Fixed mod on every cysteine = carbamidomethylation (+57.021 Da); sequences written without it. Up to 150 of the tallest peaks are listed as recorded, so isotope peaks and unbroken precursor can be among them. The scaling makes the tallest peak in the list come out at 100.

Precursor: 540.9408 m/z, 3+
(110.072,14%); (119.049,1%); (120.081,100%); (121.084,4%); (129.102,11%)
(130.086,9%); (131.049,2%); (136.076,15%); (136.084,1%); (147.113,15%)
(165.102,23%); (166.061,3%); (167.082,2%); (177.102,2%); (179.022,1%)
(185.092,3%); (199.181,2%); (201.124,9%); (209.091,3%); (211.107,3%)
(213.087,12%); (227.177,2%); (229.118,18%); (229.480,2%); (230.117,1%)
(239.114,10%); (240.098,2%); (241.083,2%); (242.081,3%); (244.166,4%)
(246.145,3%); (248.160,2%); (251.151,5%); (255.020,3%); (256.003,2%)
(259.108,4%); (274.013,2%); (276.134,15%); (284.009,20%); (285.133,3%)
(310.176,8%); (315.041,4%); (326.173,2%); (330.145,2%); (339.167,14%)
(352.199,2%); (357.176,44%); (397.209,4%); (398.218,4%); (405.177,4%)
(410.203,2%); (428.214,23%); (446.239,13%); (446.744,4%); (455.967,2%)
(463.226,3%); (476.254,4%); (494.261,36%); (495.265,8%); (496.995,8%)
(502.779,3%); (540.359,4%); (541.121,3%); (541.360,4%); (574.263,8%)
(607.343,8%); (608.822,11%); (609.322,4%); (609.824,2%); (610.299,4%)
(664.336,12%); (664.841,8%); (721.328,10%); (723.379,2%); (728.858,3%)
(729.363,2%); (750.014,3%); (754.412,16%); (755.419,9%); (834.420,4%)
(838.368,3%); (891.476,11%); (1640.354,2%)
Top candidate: FQEPDIHFLPSYK, probability 99%
Formula: C78H109N17O21
Mass error: +1.3 ppm
Explained intensity: 63%
Backbone bonds with an ion: 10 of 12
Fragment ions: 110.07 (immonium H) | 120.08 (immonium F) | 121.08 (immonium F iso1) | 129.10 (y1-H2O) | 130.09 (y1-NH3) | 136.08 (immonium Y) | 147.11 (y1) | 167.08 (int(PS-H2O)) | 185.09 (int(PS)) | 201.12 (int(DI-CO)) | 213.09 (int(PD)) | 229.12 (int(DI)) | 251.15 (int(IH)) | 259.11 (b2-NH3) | 276.13 (b2) | 285.13 (int(HF)) | 310.18 (y2) | 326.17 (int(PDI)) | 397.21 (y3) | 398.22 (int(IHF)) | 405.18 (b3) | 446.24 (y7++) | 446.74 (y7++ iso1) | 463.23 (int(PDIH)) | 476.25 (y4-H2O) | 494.26 (y4) | 495.27 (y4 iso1) | 502.78 (y8++) | 607.34 (y5) | 608.82 (y10++) | 609.32 (y10++ iso1) | 609.82 (y10++ iso2) | 610.30 (int(PDIHF)) | 664.34 (y11-H2O++) | 664.84 (y11-H2O++ iso1) | 723.38 (int(PDIHFL)) | 754.41 (y6) | 755.42 (y6 iso1) | 891.48 (y7)

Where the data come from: The biological material was derived from Homo sapiens. Method used for fragmentation: HCD.